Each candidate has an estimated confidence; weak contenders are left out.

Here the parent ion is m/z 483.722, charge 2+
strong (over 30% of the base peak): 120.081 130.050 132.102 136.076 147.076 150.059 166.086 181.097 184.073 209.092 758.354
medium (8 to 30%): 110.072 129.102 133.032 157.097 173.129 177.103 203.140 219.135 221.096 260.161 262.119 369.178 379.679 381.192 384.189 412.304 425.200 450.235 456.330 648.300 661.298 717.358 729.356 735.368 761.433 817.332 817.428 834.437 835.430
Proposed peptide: [Gln->pyro-Glu]-QPPSMHSSL - 0.98
Modifications: cyclisation to pyroglutamate on the N-terminus; Elemental formula: C41H63N11O14S; Backbone bonds with an ion: 4 of 8; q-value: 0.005; From protein: Disabled homolog 2 (DAB2, P98082)
Interpreted peaks:
110.072	imm(H)
132.102	y1
181.097	a2
209.092	b2
219.135	y2
379.679	y7++
661.298	y6
758.354	y7
817.332	b8-H2O

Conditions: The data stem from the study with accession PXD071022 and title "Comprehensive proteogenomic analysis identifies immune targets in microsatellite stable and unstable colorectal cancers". The sample material stems from Homo sapiens. Sample conditions: material: primary tumor tissue (colon); clinical group: colorectal adenocarcinoma; extract: HLA class I peptides (W6/32 immunoprecipitation). No protease step here; the peptides were measured undigested. The measurements were made on Orbitrap Ascend.